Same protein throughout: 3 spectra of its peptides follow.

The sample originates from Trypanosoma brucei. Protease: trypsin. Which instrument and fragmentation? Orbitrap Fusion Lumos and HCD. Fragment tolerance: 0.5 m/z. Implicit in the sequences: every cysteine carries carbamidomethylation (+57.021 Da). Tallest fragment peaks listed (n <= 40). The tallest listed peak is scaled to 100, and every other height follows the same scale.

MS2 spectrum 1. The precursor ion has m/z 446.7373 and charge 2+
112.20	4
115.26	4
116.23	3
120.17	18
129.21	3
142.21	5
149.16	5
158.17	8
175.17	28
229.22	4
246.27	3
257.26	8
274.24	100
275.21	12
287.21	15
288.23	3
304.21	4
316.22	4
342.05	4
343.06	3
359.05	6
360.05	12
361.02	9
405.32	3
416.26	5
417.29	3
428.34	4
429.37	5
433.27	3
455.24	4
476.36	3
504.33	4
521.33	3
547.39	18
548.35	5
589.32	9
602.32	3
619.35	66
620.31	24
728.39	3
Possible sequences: {"FREADVR": "high, 99%"}
Assignments: 175.17: y1 | 274.24: y2 | 589.32: y5 | 304.21: b2 | 433.27: b3 | 504.33: b4 | 619.35: b5 | 158.17: y1-NH3 | 257.26: y2-NH3 | 728.39: y6-NH3 | 287.21: b2-NH3 | 416.26: b3-NH3 | 602.32: b5-NH3 | 405.32: a3 | 620.31: b5 iso1

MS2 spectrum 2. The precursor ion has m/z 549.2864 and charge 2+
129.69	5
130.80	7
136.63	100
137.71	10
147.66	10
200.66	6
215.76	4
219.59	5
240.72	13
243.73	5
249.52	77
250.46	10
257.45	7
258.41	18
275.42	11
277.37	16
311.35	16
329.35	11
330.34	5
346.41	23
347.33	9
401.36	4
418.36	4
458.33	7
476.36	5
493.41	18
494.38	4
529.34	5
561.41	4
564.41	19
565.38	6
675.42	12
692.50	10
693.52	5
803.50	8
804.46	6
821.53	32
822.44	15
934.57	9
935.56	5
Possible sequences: {"YLEQAFAQK": "high, 99%"}
Assignments: 275.42: y2 | 346.41: y3 | 493.41: y4 | 564.41: y5 | 692.50: y6 | 821.53: y7 | 934.57: y8 | 277.37: b2 | 329.35: y3-NH3 | 476.36: y4-NH3 | 675.42: y6-NH3 | 803.50: y7-H2O | 494.38: y4 iso1 | 565.38: y5 iso1 | 693.52: y6 iso1 | 822.44: y7 iso1 | 935.56: y8 iso1

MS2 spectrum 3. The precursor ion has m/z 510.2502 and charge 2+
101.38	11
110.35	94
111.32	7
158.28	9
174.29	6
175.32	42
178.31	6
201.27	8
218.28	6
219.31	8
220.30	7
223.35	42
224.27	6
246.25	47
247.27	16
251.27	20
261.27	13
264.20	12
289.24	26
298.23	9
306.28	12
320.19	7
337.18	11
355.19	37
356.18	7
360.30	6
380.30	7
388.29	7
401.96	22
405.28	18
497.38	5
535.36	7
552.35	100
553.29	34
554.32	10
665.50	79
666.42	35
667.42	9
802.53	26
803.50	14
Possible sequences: {"GCHIFVMR": "high, 99%"}
Assignments: 175.32: y1 | 306.28: y2 | 405.28: y3 | 552.35: y4 | 665.50: y5 | 802.53: y6 | 401.96: y6++ | 218.28: b2 | 355.19: b3 | 289.24: y2-NH3 | 388.29: y3-NH3 | 535.36: y4-NH3 | 337.18: b3-H2O | 356.18: b3 iso1 | 553.29: y4 iso1 | 666.42: y5 iso1 | 803.50: y6 iso1

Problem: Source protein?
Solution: Acetyl-CoA carboxylase, putative (Tb08.10K10.720, Q57YR7).